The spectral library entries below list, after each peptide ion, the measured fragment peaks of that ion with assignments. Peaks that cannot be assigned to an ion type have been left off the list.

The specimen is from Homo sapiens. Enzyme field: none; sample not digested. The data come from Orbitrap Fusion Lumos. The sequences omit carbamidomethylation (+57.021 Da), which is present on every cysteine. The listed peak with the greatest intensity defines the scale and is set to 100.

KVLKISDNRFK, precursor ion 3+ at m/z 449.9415
```
1) 120.0804; I=2.27 <imm F>
2) 129.1021; I=80.62 <y1-H2O>
3) 130.0859; I=3.14 <y1-NH3>
4) 147.1122; I=3.13 <y1>
5) 185.1644; I=7.25 <int VL-CO>
6) 211.1436; I=3.99 <b2-NH3>
7) 213.1589; I=3.84 <int VL>
8) 242.1856; I=10.09 <int LK>
9) 324.2270; I=2.52 <b3-NH3>
10) 329.2162; I=2.80 <int KIS>
11) 341.2541; I=4.19 <b3>
12) 355.2696; I=2.97 <int LKI>
13) 374.2191; I=2.43 <y9+++>
14) 383.6953; I=7.14 <y6++>
15) 454.3366; I=3.96 <int VLKI>
16) 469.3497; I=3.10 <b4>
17) 495.2774; I=2.58 <y8-H2O++>
18) 495.7747; I=3.83 <y8-NH3++>
19) 552.3170; I=3.99 <y9-NH3++>
20) 564.3232; I=27.92 <y4>
21) 601.3574; I=2.84 <b10++>
22) 679.3522; I=10.60 <y5>
23) 748.3710; I=4.23 <y6-H2O>
24) 766.3821; I=52.94 <y6>
25) 784.4943; I=3.92 <b7>
26) 861.4517; I=2.85 <y7-H2O>
27) 862.4451; I=2.94 <y7-NH3>
28) 879.4662; I=68.68 <y7>
29) 1007.5602; I=60.67 <y8>
30) 1120.6443; I=84.74 <y9>
31) 1202.6881; I=29.48 <y10-NH3>
32) 1219.7135; I=100.00 <y10>
33) 1347.8091; I=68.44 <parent>
```
Match confidence: 99%

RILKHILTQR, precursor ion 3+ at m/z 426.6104
```
1) 110.0712; I=8.83 <imm H>
2) 157.1074; I=1.74 <y1-H2O>
3) 175.1188; I=3.30 <y1>
4) 223.1547; I=3.34 <int HI-CO>
5) 242.1974; I=1.25 <a2>
6) 251.1495; I=2.47 <int HI>
7) 253.1646; I=1.09 <b2-NH3>
8) 286.1499; I=1.21 <y2-NH3>
9) 355.2796; I=1.98 <a3>
10) 366.2504; I=1.12 <b3-NH3>
11) 372.7465; I=1.23 <b6-NH3++>
12) 383.2766; I=4.91 <b3>
13) 404.2238; I=14.95 <y3>
14) 448.2762; I=1.28 <y7++>
15) 494.3437; I=1.68 <b4-NH3>
16) 499.2999; I=2.87 <y4-H2O>
17) 500.2842; I=2.29 <y4-NH3>
18) 511.3707; I=23.38 <b4>
19) 517.3083; I=61.43 <y4>
20) 620.4332; I=16.39 <a5>
21) 630.3912; I=46.46 <y5>
22) 630.4179; I=62.06 <b5-H2O>
23) 648.4285; I=27.88 <b5>
24) 733.5171; I=29.13 <a6>
25) 761.5112; I=19.27 <b6>
26) 767.4521; I=26.88 <y6>
27) 846.6046; I=7.89 <a7>
28) 874.5956; I=3.97 <b7>
29) 1277.8127; I=100.00 <parent>
```
Match confidence: 99%

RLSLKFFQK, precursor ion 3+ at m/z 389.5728
```
1) 120.0806; I=49.56 <imm F>
2) 129.1020; I=100.00 <y1-H2O>
3) 130.0861; I=11.96 <y1-NH3>
4) 147.1126; I=11.98 <y1>
5) 242.1970; I=3.38 <a2>
6) 257.1600; I=8.64 <y2-H2O>
7) 258.1441; I=15.00 <y2-NH3>
8) 270.1914; I=5.53 <b2>
9) 275.1706; I=8.48 <y2>
10) 276.1337; I=7.64 <int FQ>
11) 329.2292; I=4.37 <a3>
12) 339.2129; I=5.03 <b3-H2O>
13) 340.1953; I=3.92 <b3-NH3>
14) 357.2234; I=34.30 <b3>
15) 373.2386; I=8.42 <b6++>
16) 383.8977; I=6.11 <parent-NH3+++>
17) 422.2387; I=18.55 <y3>
18) 442.3124; I=62.60 <a4>
19) 453.2803; I=3.23 <b4-NH3>
20) 470.3072; I=38.70 <b4>
21) 569.3069; I=32.91 <y4>
22) 598.4030; I=28.78 <b5>
23) 697.4050; I=5.53 <y5>
24) 717.4793; I=6.29 <a6>
25) 727.4583; I=23.25 <b6-H2O>
26) 745.4737; I=5.97 <b6>
27) 864.5457; I=22.84 <a7>
28) 892.5378; I=7.29 <b7>
29) 1166.6973; I=23.13 <parent>
```
Match confidence: 99%

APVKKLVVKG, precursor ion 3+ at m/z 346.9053
```
1) 141.1016; I=9.36 <a2>
2) 169.0967; I=5.58 <b2>
3) 169.1333; I=24.38 <int PV-CO>
4) 187.1071; I=7.27 <y2-NH3>
5) 197.1277; I=11.57 <int PV>
6) 204.1338; I=29.30 <y2>
7) 213.1585; I=4.66 <int LV>
8) 257.1962; I=8.73 <int KK>
9) 303.2019; I=13.60 <y3>
10) 322.2263; I=3.65 <y6++>
11) 325.2226; I=3.89 <int PVK>
12) 341.2558; I=3.30 <int KLV>
13) 386.2766; I=5.85 <y7++>
14) 402.2702; I=12.46 <y4>
15) 440.3233; I=7.86 <int KLVV>
16) 469.3484; I=11.91 <int VKKL>
17) 515.3539; I=5.98 <y5>
18) 643.4465; I=15.20 <y6>
19) 665.4729; I=6.47 <int PVKKLV>
20) 771.5500; I=15.58 <y7>
21) 870.6110; I=30.64 <y8>
22) 967.6620; I=100.00 <y9>
```
Match confidence: 99%